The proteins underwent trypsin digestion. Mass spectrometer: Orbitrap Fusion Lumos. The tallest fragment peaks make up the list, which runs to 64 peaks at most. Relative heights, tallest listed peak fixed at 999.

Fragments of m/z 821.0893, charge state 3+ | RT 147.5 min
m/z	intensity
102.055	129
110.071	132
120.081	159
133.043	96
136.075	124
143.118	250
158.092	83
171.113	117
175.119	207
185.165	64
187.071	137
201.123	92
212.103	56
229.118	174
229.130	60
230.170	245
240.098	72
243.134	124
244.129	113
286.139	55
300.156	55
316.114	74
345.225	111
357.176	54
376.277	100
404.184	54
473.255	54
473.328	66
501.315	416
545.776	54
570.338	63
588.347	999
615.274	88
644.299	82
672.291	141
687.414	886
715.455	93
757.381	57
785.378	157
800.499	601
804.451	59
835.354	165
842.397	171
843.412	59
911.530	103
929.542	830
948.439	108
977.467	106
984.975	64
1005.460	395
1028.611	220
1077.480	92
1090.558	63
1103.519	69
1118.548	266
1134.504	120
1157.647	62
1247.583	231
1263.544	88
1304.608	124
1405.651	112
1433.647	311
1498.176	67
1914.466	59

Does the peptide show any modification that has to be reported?
Yes, namely carbamidomethylation on C3.

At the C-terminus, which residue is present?
R, that is, arginine.

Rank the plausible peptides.
AVC[Carbamidomethyl]GFHLGYLEGEVELVSGVVAR (near certain, 99%)

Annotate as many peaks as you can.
{"102.055": "E immonium", "110.071": "H immonium", "120.081": "F immonium", "133.043": "C(cam) immonium", "136.075": "Y immonium", "143.118": "a2", "158.092": "y1-NH3", "171.113": "b2", "175.119": "y1", "187.071": "EG internal", "201.123": "EV-CO internal", "229.118": "EV internal", "229.130": "y2-NH3", "243.134": "LE internal", "244.129": "VSG internal", "286.139": "GEV internal", "300.156": "LEG internal", "316.114": "EGE internal", "345.225": "y3", "501.315": "y5", "570.338": "y6-H2O", "588.347": "y6", "644.299": "a6", "672.291": "b6", "687.414": "y7", "757.381": "a7", "785.378": "b7", "800.499": "y8", "842.397": "b8", "911.530": "y9-H2O", "929.542": "y9", "977.467": "a9", "1005.460": "b9", "1028.611": "y10", "1118.548": "b10", "1157.647": "y11", "1247.583": "b11", "1304.608": "b12", "1405.651": "a13", "1433.647": "b13"}

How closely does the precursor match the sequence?
Computed m/z 821.0897, giving -0.4 ppm error.